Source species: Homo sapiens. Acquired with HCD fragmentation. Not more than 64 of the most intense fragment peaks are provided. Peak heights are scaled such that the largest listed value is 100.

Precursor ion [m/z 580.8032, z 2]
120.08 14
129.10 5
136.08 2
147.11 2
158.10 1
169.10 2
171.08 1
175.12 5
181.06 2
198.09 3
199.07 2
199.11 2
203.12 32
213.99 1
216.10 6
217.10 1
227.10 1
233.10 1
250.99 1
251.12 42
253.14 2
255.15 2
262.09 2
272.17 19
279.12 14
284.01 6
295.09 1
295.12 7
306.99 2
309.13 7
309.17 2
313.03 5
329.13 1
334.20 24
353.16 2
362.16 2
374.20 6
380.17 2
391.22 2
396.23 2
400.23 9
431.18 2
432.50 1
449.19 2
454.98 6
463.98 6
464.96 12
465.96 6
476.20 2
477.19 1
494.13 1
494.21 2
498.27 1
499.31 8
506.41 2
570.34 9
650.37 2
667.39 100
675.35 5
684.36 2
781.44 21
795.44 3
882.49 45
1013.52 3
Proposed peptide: FMTNPAVQPR [99%]
Molecular formula: C51H81N15O14S
Calculated mass: 1159.5808 Da
Residues the ladder does not order: F1-M2
Marked peaks:
120.08,imm(F)
158.10,y1-NH3+
169.10,PA internal
175.12,y1+
198.09,TN-H2O internal
216.10,TN internal
233.10,MT internal
251.12,a2+
255.15,y2-NH3+
272.17,y2+
279.12,b2+
334.20,y6++
362.16,b3-H2O+
380.17,b3+
391.22,y7++
396.23,PAVQ internal
400.23,y3+
476.20,b4-H2O+
477.19,b4-NH3+
494.21,b4+
498.27,y9-H2O++
499.31,y4+
570.34,y5+
650.37,y6-NH3+
667.39,y6+
781.44,y7+
882.49,y8+